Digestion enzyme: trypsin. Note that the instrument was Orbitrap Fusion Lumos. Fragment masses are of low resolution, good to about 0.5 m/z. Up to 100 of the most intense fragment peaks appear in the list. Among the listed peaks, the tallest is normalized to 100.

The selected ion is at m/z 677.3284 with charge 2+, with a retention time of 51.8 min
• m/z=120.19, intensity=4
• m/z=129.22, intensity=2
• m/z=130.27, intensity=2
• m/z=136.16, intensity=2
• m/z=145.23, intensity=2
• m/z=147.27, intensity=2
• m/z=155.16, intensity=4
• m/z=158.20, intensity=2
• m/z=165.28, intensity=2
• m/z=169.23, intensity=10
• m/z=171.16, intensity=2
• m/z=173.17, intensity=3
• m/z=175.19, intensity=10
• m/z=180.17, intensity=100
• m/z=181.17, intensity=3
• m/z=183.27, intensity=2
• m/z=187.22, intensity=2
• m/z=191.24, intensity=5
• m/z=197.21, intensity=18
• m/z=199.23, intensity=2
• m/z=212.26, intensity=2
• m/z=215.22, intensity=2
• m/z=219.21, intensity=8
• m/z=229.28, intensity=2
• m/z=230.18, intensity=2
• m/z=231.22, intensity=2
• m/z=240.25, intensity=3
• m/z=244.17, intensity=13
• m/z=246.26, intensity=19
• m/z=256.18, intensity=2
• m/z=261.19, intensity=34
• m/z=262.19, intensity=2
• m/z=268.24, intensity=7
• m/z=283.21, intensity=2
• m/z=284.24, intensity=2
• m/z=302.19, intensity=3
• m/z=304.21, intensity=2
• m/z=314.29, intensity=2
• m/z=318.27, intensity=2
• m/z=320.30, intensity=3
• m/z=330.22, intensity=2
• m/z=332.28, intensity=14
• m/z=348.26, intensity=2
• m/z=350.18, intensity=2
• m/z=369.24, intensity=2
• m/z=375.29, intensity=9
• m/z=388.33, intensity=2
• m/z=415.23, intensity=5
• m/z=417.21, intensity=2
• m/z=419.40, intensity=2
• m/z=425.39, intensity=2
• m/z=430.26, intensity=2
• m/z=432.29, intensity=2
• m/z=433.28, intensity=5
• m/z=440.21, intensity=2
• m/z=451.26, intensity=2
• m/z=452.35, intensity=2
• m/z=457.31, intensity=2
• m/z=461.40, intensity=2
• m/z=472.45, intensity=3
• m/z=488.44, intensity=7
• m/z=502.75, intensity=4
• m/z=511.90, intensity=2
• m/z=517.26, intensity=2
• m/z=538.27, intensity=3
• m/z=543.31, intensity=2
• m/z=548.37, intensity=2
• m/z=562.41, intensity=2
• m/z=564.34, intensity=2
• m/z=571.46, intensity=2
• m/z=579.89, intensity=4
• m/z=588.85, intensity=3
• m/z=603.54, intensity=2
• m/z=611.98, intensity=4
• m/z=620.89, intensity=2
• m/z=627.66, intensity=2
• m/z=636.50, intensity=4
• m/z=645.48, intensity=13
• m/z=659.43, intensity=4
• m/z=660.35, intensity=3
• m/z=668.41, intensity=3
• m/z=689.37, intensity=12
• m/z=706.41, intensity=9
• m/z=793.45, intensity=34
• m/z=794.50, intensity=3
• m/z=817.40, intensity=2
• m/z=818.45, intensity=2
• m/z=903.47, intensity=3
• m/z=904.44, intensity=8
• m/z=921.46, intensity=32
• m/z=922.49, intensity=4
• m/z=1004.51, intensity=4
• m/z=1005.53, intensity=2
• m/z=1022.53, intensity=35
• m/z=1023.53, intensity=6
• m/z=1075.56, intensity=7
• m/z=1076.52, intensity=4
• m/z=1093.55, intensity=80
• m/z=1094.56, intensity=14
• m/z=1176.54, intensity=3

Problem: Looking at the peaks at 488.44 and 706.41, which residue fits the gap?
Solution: The spacing comes out at 217.97. That corresponds to tryptophan (W) with dioxidation, residue mass 218.07.

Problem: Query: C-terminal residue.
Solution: Arginine, symbol R.

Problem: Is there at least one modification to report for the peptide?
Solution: Yes, namely oxidation on M2 and dioxidation on W7.

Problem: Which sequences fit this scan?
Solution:
1) LM[Oxidation]ATQSW[Dioxidation]LEAR - 85%

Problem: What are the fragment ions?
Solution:
mz,ion
175.19,y1+ +R
246.26,y2+ +A
375.29,y3+ +E
488.44,y4+ +L
706.41,y5+ +W[Dioxidation]
793.45,y6+ +S
921.46,y7+ +Q
1022.53,y8+ +T
511.90,y8++
1093.55,y9+ +A
261.19,b2+ +LM[Oxidation]
332.28,b3+ +A
433.28,b4+ +T
229.28,y2-NH3+
689.37,y5-NH3+
903.47,y7-H2O+
904.44,y7-NH3+
1004.51,y8-H2O+
1075.56,y9-H2O+
244.17,b2-NH3+
415.23,b4-H2O+
668.41,parent-H2O++
794.50,y6+ isotope
922.49,y7+ isotope
1023.53,y8+ isotope
1094.56,y9+ isotope

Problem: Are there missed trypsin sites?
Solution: None present.

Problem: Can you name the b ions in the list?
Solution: b2, b3 and b4.

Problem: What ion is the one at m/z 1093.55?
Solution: m/z 1093.55 represents y9+, namely the last 9 residues (ATQSWLEAR), charge 1+.